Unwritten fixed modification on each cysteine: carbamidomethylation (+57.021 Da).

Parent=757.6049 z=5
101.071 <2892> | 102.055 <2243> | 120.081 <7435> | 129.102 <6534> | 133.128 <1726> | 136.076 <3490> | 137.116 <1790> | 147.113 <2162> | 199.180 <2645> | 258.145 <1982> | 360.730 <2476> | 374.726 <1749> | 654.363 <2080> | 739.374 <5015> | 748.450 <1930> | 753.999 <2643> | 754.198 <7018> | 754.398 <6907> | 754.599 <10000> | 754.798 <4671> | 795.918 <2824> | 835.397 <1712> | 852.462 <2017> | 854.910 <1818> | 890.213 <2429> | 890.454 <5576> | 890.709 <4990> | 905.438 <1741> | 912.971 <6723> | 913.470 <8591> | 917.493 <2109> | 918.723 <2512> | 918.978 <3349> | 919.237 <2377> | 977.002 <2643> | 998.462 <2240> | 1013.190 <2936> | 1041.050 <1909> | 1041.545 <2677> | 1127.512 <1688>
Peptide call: IIDRIHGTEEGQQILKQPVSERLDFVCSFLQK
Est. probability: 60%
Alternative assignments: none close
Ion assignments:
y1	147.113
y15^2+	912.971
y16^2+	977.002
y17^2+	1041.050
b6	748.450
b6^2+	374.726
b13^2+	739.374
b14^2+	795.918
b15^2+	852.462
y1-H2O	129.102
y2-NH3	258.145
a2	199.180
precursor-H2O^5+	753.999
precursor-NH3^5+	754.198
immonium Q	101.071
immonium E	102.055
immonium F	120.081
precursor-NH3^5+ iso1	754.398
precursor-NH3^5+ iso2	754.599
precursor-NH3^5+ iso3	754.798
y15^2+ iso1	913.470
y17^2+ iso1	1041.545

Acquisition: The biological material was derived from Homo sapiens. Proteolytic enzyme: trypsin. Fragmentation = HCD.